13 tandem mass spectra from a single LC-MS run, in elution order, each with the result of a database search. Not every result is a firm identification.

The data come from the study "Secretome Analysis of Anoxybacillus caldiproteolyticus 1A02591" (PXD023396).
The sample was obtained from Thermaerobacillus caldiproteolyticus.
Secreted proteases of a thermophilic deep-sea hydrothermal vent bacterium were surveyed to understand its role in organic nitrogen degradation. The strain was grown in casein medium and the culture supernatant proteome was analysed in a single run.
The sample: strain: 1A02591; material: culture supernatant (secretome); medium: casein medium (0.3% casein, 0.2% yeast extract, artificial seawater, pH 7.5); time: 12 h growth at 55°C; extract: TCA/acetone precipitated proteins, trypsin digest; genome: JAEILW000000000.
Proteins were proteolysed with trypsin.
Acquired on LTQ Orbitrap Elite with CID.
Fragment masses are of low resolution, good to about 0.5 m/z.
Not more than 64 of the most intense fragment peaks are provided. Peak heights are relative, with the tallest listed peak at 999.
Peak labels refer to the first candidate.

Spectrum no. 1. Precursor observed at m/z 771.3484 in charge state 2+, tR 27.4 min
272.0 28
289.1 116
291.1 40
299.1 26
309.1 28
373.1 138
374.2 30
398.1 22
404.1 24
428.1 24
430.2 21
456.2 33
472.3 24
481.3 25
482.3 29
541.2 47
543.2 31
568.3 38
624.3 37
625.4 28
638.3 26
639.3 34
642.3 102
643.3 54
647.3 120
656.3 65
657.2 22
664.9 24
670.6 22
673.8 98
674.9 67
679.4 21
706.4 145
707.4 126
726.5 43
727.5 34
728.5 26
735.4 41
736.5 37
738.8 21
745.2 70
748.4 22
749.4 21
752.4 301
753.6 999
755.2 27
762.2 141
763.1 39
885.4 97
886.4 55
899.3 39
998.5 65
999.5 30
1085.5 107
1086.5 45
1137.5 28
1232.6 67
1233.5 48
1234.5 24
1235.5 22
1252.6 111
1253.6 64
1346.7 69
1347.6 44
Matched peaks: 289.1 y2 +NR, 404.1 y3 +D, 541.2 y4 +H, 642.3 y5 +T, 885.4 y7 +NE, 998.5 y8 +L, 1085.5 y9 +S, 1232.6 y10 +F, 1346.7 y11 +N, 673.8 y11^2+, 309.1 b3 +GHN, 456.2 b4 +F, 656.3 b6 +SL, 899.3 b8 +NE, 1137.5 b10 +TH, 1252.6 b11 +D, 624.3 y5-18, 291.1 b3-18, 638.3 b6-18, 639.3 b6-17, 752.4 b7-18, 428.1 a4, 643.3 y5 M+1, 657.2 b6 M+1, 886.4 y7 M+1, 999.5 y8 M+1, 1086.5 y9 M+1, 1233.5 y10 M+1, 1253.6 b11 M+1, 1347.6 y11 M+1
Match: GHNFSLNETHDNR with an M+1 precursor, almost certain, 99%
Cleavages seen: 9 of 12; Neutral mass: 1540.682 Da (M+1 peak); Order taken from the database: G1-H2, N7-E8, N12-R13

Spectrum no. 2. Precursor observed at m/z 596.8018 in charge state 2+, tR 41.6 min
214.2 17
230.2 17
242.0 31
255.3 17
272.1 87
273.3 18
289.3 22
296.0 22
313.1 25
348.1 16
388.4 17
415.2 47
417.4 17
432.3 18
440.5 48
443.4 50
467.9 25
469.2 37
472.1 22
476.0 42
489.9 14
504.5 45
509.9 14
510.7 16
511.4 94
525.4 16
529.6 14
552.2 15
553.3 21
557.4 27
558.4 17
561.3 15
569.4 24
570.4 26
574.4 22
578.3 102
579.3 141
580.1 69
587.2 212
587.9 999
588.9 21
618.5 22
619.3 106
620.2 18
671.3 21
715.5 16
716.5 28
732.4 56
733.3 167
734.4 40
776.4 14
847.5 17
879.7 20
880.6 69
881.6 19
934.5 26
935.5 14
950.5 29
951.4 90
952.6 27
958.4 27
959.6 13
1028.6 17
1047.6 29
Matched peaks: 289.3 y3 +AAK, 619.3 y6 +N(deam)SQ, 733.3 y7 +N, 880.6 y8 +F, 951.4 y9 +A, 242.0 b2 +QL, 313.1 b3 +A, 574.4 b5 +FN, 272.1 y3-17, 934.5 y9-17, 1047.6 y10-17, 296.0 b3-17, 443.4 b4-17, 557.4 b5-17, 671.3 b6-18, 958.4 b9-17, 587.9 precursor-18^2+, 620.2 y6 M+1, 734.4 y7 M+1, 881.6 y8 M+1, 935.5 y9-17 M+1, 952.6 y9 M+1, 959.6 b9-17 M+1
Match: QLAFNN(deam)SQAAK, highly likely, 85%; alternatively QLAFN(deam)NSQAAK, less likely, 15%
Localization is not certain.
Precursor mass error: +0.5 ppm; Cleavages seen: 5 of 10; Neutral mass: 1191.589 Da; Order taken from the database: Q1-L2, N6-Q8, A9-K11

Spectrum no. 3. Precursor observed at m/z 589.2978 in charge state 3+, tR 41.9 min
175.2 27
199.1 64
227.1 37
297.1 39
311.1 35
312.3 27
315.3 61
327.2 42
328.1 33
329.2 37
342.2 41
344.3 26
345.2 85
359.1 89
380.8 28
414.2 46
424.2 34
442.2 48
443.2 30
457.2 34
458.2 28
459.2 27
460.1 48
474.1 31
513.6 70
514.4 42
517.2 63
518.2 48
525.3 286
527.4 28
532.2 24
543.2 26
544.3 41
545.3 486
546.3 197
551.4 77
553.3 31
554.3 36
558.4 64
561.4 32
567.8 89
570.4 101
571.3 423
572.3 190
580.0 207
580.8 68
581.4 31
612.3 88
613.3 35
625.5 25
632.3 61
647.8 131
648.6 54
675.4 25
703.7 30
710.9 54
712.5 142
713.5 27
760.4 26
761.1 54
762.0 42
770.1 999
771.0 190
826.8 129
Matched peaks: 175.2 y1 +R, 345.2 y3 +GL, 460.1 y4 +D, 517.2 y5 +G, 632.3 y6 +D, 760.4 y7 +K, 612.3 y11^2+, 647.8 y12^2+ +A, 712.5 y13^2+ +E, 770.1 y14^2+ +D, 826.8 y15^2+ +L, 227.1 b2 +LL, 342.2 b3 +D, 567.8 b10^2+, 545.3 y15-18^3+, 571.3 a6
Match: LLDEAGYKDKDGDGLR with an M+1 precursor, almost certain, 99%
Cleavages seen: 11 of 15; Neutral mass: 1764.872 Da (M+1 peak); Order taken from the database: G6-D9, G14-L15

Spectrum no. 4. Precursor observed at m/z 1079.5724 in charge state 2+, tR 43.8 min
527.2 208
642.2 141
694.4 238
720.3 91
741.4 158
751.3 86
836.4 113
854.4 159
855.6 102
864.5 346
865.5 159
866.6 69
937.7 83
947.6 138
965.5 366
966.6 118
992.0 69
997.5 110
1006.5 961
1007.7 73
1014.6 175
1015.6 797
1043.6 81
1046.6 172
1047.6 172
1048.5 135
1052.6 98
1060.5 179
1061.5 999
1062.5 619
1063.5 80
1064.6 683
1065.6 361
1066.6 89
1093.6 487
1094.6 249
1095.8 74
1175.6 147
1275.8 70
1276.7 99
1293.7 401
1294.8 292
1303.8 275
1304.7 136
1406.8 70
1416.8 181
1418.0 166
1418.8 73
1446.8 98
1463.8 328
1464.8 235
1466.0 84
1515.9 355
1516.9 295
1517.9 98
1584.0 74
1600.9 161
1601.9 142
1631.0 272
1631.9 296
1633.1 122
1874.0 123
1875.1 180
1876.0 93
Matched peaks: 527.2 y4, 642.2 y5 +D, 741.4 y6 +V, 854.4 y7 +L, 1064.6 y9 +PI, 1293.7 y11 +TQ, 1406.8 y12 +I, 1463.8 y13 +G, 1600.9 y14 +H, 694.4 b6, 751.3 b7 +G, 864.5 b8 +I, 965.5 b9 +T, 1093.6 b10 +Q, 1303.8 b12 +PI, 1416.8 b13 +L, 1515.9 b14 +V, 1631.0 b15 +D, 1874.0 b17 +NE, 937.7 b17^2+, 1046.6 y9-18, 1175.6 y10-17, 1276.7 y11-17, 1446.8 y13-17, 1584.0 y14-17, 947.6 b9-18, 836.4 y7-18 or a8, 1006.5 b18^2+ or y18-18^2+, 855.6 y7 M+1, 865.5 b8 M+1, 966.6 b9 M+1, 1065.6 y9 M+1, 1094.6 b10 M+1, 1294.8 y11 M+1, 1304.7 b12 M+1, 1418.0 b13 M+1, 1464.8 y13 M+1, 1516.9 b14 M+1, 1601.9 y14 M+1, 1631.9 b15 M+1
Match: KVAEEHGITQPILVDNEHK with an M+1 precursor, almost certain, 99%
Cleavages seen: 11 of 18; Neutral mass: 2157.130 Da (M+1 peak); Order taken from the database: K1-E5, P11-I12, N16-E17, H18-K19

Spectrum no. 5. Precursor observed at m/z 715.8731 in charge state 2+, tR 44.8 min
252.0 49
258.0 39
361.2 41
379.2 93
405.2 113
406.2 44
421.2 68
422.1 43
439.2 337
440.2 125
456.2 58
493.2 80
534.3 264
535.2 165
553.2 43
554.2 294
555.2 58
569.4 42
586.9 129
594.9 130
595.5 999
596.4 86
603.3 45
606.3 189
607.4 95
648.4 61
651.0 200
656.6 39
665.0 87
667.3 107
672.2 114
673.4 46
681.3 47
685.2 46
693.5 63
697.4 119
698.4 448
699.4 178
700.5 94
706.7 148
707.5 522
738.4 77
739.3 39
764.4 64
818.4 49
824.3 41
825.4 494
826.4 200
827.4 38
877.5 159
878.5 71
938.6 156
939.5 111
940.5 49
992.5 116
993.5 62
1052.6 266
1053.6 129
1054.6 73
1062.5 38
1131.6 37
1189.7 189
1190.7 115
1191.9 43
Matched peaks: 439.2 y3 +TYR, 554.2 y4 +N(deam), 667.3 y5 +L, 738.4 y6 +A, 825.4 y7 +S, 938.6 y8 +I, 1052.6 y9 +N, 1189.7 y10 +H, 595.5 y10^2+, 379.2 b3 +IQH, 493.2 b4 +N, 606.3 b5 +I, 693.5 b6 +S, 764.4 b7 +A, 877.5 b8 +L, 992.5 b9 +N(deam), 421.2 y3-18, 361.2 b3-18, 706.7 precursor-18^2+, 440.2 y3 M+1, 555.2 y4 M+1, 607.4 b5 M+1, 739.3 y6 M+1, 826.4 y7 M+1, 878.5 b8 M+1, 939.5 y8 M+1, 993.5 b9 M+1, 1053.6 y9 M+1, 1190.7 y10 M+1
Match: IQHNISALN(deam)TYR, almost certain, 98%
Precursor mass error: +0.2 ppm; Cleavages seen: 8 of 11; Neutral mass: 1429.732 Da; Order taken from the database: I1-Q2, T10-R12

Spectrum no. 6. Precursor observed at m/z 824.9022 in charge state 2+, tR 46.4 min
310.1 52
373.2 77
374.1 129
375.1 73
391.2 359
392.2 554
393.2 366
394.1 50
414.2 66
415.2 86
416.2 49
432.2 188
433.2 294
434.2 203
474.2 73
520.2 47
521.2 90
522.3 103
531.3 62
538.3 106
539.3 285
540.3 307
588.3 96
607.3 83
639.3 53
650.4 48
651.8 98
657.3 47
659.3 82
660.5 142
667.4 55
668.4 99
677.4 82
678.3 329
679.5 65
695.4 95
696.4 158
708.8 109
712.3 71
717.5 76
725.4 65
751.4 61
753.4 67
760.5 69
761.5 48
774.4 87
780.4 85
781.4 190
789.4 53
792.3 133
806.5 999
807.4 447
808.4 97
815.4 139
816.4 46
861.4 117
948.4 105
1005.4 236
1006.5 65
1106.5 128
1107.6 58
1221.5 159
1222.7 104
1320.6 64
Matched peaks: 474.2 y5, 588.3 y6 +N, 659.3 y7 +A, 774.4 y8 +D, 861.4 y9 +S, 948.4 y10 +S, 1005.4 y11 +G, 1106.5 y12 +T, 1221.5 y13 +D, 1320.6 y14 +V, 717.5 y15^2+ +I, 651.8 y14-18^2+, 310.1 b3-18, 815.4 precursor-18^2+, 1006.5 y11 M+1, 1107.6 y12 M+1, 1222.7 y13 M+1
Match: ITIVDTGSSDANGGANR with an M+1 precursor, highly likely, 90%
Cleavages seen: 11 of 16; Neutral mass: 1647.790 Da (M+1 peak); Order taken from the database: I1-T2, G13-R17

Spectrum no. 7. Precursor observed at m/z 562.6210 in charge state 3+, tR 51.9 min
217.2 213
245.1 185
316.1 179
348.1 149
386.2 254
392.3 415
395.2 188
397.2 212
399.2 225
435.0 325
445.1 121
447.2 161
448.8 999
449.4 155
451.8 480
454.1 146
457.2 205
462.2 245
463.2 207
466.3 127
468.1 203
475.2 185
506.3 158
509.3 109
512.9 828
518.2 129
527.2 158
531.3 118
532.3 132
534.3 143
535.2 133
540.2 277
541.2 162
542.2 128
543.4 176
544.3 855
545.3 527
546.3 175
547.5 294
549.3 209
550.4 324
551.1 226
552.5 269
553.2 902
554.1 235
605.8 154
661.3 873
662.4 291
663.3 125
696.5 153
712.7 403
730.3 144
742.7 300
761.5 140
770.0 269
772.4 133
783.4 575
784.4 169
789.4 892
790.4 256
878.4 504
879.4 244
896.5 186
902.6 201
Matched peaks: 475.2 y4, 661.3 y6 +GE, 789.4 y7 +Q, 902.6 y8 +I, 451.8 y8^2+, 783.4 b9, 392.3 b9^2+, 896.5 b10 +I, 448.8 b10^2+, 512.9 b11^2+ +Q, 712.7 b15^2+, 770.0 b16^2+ +D, 457.2 y4-18, 772.4 y7-17, 662.4 y6 M+1, 784.4 b9 M+1, 790.4 y7 M+1
Match: GRGGMPGGLIQGENVDK with an M+1 precursor, almost certain, 99%
Cleavages seen: 6 of 16; Neutral mass: 1684.841 Da (M+1 peak); Order taken from the database: G1-L9, G12-E13, N14-V15

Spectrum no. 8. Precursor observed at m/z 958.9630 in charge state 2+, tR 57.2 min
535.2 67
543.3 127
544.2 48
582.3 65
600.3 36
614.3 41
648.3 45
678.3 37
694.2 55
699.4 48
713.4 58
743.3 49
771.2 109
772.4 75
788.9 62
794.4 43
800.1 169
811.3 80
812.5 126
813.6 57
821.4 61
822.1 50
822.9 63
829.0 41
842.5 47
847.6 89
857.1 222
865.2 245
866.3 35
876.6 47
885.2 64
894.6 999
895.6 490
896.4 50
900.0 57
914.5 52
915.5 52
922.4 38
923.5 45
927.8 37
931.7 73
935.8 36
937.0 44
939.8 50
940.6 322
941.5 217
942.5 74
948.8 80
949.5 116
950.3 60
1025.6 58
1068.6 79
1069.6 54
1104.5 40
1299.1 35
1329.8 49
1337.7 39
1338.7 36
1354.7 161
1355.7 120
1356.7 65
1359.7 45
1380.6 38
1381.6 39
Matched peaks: 535.2 y5, 648.3 y6 +L, 811.3 y7 +Y, 940.6 y8 +E, 1068.6 y9 +K, 1354.7 y12 +GND, 771.2 y13^2+ +W, 865.2 y15^2+ +ST, 847.6 b8, 1104.5 b10 +KE, 1380.6 b12 +YL, 794.4 y7-17, 922.4 y8-18, 923.5 y8-17, 1337.7 y12-17, 812.5 y14-18^2+, 543.3 b5-18, 600.3 b6-18, 544.2 b5-18 M+1, 941.5 y8 M+1, 1069.6 y9 M+1, 1338.7 y12-17 M+1, 1355.7 y12 M+1, 1381.6 b12 M+1
Match: SVSTWGNDKEYLTESAK with an M+2 precursor, almost certain, 99%
Cleavages seen: 8 of 16; Neutral mass: 1915.911 Da (M+2 peak); Order taken from the database: S1-V2, S3-T4, G6-D8, T13-K17

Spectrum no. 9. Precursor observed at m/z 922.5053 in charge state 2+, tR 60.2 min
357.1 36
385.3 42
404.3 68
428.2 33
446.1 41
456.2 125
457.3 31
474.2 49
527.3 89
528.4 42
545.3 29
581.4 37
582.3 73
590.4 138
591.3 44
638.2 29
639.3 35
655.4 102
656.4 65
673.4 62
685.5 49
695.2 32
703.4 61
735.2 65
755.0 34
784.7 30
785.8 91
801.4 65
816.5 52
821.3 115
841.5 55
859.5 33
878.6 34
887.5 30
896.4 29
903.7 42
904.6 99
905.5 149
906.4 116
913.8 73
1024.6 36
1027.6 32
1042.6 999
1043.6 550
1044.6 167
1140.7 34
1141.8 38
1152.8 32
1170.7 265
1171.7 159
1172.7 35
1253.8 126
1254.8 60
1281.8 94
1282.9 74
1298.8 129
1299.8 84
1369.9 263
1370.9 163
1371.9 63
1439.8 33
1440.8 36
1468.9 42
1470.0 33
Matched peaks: 404.3 y4, 590.4 y6 +GE, 703.4 y7 +I, 816.5 y8 +L, 1042.6 y10 +PE, 1170.7 y11 +K, 1298.8 y12 +Q, 1369.9 y13 +A, 1468.9 y14 +V, 785.8 y15^2+ +T, 821.3 y16^2+ +A, 474.2 b5, 545.3 b6 +A, 673.4 b7 +Q, 801.4 b8 +K, 1027.6 b10 +PE, 1140.7 b11 +L, 1253.8 b12 +I, 1439.8 b14 +GE, 1024.6 y10-18, 1152.8 y11-18, 1281.8 y12-17, 456.2 b5-18, 527.3 b6-18, 655.4 b7-18, 457.3 b5-18 M+1, 528.4 b6-18 M+1, 591.3 y6 M+1, 1043.6 y10 M+1, 1171.7 y11 M+1, 1254.8 b12 M+1, 1282.9 y12-17 M+1, 1299.8 y12 M+1, 1370.9 y13 M+1, 1440.8 b14 M+1, 1470.0 y14 M+1
Match: MAATVAQKPELIGESAVK with an M+1 precursor, almost certain, 99%
Cleavages seen: 11 of 17; Neutral mass: 1842.996 Da (M+1 peak); Order taken from the database: M1-A2, P9-E10, G13-E14, S15-K18

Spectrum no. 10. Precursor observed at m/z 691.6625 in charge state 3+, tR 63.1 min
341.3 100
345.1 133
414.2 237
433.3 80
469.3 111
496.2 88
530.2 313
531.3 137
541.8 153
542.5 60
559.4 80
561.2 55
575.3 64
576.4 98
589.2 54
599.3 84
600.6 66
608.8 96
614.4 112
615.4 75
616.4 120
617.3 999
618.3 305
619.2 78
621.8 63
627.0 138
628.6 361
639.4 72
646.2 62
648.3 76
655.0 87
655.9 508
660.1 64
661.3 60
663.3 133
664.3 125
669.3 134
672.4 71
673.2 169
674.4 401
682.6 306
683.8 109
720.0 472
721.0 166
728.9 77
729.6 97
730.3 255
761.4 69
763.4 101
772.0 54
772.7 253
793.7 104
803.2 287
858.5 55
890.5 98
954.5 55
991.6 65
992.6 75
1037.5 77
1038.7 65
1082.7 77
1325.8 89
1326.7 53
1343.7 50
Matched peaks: 433.3 y4, 530.2 y5 +P, 617.3 y6 +S, 730.3 y7 +I, 991.6 y9 +C(cam)T, 496.2 y9^2+, 803.2 y14^2+, 341.3 b3 +VIQ, 469.3 b4 +Q, 1082.7 b9, 541.8 b9^2+, 621.8 b10^2+ +C(cam), 1343.7 b11 +T, 672.4 b11^2+, 728.9 b12^2+ +I, 772.7 b13^2+ +S, 599.3 y6-18, 720.0 b12-18^2+, 763.4 b13-18^2+, 663.3 b6-17 or b11-18^2+, 531.3 y5 M+1, 618.3 y6 M+1
Match: VIQQPNC(cam)LEC(cam)TISPN(deam)GNK, more likely than not, 75%; alternatively VIQQPNC(cam)LEC(cam)TISPNGN(deam)K, less likely, 15%
Localization is not certain.
Neutral mass: 2071.966 Da

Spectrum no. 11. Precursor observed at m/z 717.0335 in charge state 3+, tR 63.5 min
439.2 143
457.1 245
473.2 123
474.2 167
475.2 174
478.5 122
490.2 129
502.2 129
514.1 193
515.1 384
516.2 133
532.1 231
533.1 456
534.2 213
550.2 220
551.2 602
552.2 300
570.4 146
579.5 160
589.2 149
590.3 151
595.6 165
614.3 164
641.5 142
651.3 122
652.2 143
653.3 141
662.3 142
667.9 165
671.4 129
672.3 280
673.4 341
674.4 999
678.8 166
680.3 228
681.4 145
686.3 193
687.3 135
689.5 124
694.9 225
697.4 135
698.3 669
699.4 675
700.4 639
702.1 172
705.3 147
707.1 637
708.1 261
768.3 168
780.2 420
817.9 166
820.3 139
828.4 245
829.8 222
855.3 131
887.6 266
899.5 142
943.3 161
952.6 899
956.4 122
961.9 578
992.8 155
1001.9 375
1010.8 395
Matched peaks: 490.2 y4, 589.2 y5 +V, 855.3 y7 +EH, 956.4 y8 +T, 579.5 y10^2+ +SN, 1010.8 y18^2+, 674.4 y18^3+, 515.1 b5, 614.3 b6 +V, 828.4 b8 +TI, 780.2 b14^2+, 887.6 b16^2+ +VD, 1001.9 b18^2+ +EV, 697.4 b7-18, 516.2 b5 M+1
Match: KGESLVTIYSNTEHVDEVK with an M+1 precursor, almost certain, 98%
Cleavages seen: 11 of 18; Neutral mass: 2148.079 Da (M+1 peak); Order taken from the database: G2-L5, T7-I8, S10-N11, E13-H14, E17-V18

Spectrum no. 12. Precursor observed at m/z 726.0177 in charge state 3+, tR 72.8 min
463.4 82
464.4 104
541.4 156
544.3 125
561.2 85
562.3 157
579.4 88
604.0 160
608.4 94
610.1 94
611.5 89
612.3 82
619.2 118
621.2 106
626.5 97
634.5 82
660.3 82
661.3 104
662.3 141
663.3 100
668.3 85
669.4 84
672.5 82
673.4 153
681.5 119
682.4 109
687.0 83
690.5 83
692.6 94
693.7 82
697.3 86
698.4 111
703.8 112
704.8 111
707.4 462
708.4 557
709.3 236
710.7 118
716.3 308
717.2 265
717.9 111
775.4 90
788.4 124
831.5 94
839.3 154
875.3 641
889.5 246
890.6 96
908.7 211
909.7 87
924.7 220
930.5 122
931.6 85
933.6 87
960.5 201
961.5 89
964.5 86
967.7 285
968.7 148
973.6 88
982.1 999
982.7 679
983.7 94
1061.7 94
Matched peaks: 562.3 y9^2+, 668.3 y11^2+ +IV, 839.3 y14^2+ +QDV, 875.3 y15^2+ +A, 924.7 y16^2+ +V, 982.1 y17^2+ +D, 608.4 y5 or b6-18, 717.9 y12^2+ or b13-18^2+, 775.4 y13^2+ or b14-18^2+
Match: LVDVAQDVIVREDDC(cam)GTDR with an M+1 precursor, almost certain, 99%
Cleavages seen: 6 of 18; Neutral mass: 2175.031 Da (M+1 peak); Order taken from the database: L1-V2, Q6-V8, I9-V10, R11-R19

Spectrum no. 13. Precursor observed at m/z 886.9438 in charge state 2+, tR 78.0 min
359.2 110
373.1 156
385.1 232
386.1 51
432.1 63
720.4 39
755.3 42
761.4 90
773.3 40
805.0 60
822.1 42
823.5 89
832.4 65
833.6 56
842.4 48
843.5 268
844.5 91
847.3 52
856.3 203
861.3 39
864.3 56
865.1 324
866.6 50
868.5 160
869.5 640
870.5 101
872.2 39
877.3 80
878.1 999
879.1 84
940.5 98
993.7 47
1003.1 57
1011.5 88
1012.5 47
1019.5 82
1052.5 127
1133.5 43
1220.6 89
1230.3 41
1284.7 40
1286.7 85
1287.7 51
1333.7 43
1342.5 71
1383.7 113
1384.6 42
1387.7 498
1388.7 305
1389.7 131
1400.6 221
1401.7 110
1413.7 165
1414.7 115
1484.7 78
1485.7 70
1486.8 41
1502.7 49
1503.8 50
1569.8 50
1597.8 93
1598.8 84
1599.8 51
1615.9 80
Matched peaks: 359.2 y3 +ALR, 720.4 y6 +TME, 940.5 y8 +GY, 1011.5 y9 +A, 1286.7 y11 +FQ, 1387.7 y12 +T, 1502.7 y13 +D, 1615.9 y14 +I, 385.1 b3 +RID, 761.4 b6 +TFQ, 832.4 b7 +A, 1052.5 b9 +GY, 1284.7 b11 +TM, 1413.7 b12 +E, 1597.8 b14 +AL, 1569.8 a14, 877.3 precursor-18^2+, 386.1 b3 M+1, 1012.5 y9 M+1, 1287.7 y11 M+1, 1388.7 y12 M+1, 1414.7 b12 M+1, 1503.8 y13 M+1
Match: RIDTFQAGYTMEALR with an M+1 precursor, almost certain, 99%
Cleavages seen: 10 of 14; Neutral mass: 1771.873 Da (M+1 peak); Order taken from the database: F5-Q6, G8-Y9, T10-M11, A13-L14